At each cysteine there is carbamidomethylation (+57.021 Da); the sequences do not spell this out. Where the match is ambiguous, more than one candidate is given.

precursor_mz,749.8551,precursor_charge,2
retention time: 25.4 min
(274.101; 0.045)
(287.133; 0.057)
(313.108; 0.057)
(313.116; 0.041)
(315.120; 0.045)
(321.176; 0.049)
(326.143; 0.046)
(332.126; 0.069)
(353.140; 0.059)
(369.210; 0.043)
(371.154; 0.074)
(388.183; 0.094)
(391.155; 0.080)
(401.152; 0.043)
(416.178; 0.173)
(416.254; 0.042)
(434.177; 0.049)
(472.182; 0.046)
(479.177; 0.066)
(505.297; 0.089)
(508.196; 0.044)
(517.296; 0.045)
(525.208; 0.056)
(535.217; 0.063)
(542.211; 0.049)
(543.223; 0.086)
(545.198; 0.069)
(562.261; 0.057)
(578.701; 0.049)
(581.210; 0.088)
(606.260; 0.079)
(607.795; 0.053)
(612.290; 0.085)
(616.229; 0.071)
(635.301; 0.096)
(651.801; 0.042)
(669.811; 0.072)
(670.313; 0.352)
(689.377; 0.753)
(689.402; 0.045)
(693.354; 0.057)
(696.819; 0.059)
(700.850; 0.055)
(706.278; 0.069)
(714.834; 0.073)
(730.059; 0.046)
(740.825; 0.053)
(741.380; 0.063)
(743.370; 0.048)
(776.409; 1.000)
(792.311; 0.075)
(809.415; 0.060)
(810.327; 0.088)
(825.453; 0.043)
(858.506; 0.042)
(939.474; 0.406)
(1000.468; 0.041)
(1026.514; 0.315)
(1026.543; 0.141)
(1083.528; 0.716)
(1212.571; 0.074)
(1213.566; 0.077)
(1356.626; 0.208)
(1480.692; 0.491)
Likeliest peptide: AASGEGSYSPSALSSK
Assignment confidence: confident
Molecular formula: C62H99N17O26; Share of listed intensity explained: 57%; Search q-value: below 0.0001; Measured neutral mass: 1497.696 Da
Matched peaks:
274.101 internal SGE
287.133 b4
321.176 y3
369.210 internal PSAL
388.183 a5
416.178 b5
416.254 y4-H2O
505.297 y5
635.301 y13^2+
669.811 y14-H2O^2+
689.377 y7
776.409 y8
792.311 b9-H2O
810.327 b9
939.474 y9
1026.514 y10
1083.528 y11
1212.571 y12
1213.566 y12 isotope
1356.626 y14

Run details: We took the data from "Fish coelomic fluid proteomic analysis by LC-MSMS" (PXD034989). The protein sample was treated with trypsin for digestion. Note that the instrument was timsTOF Pro.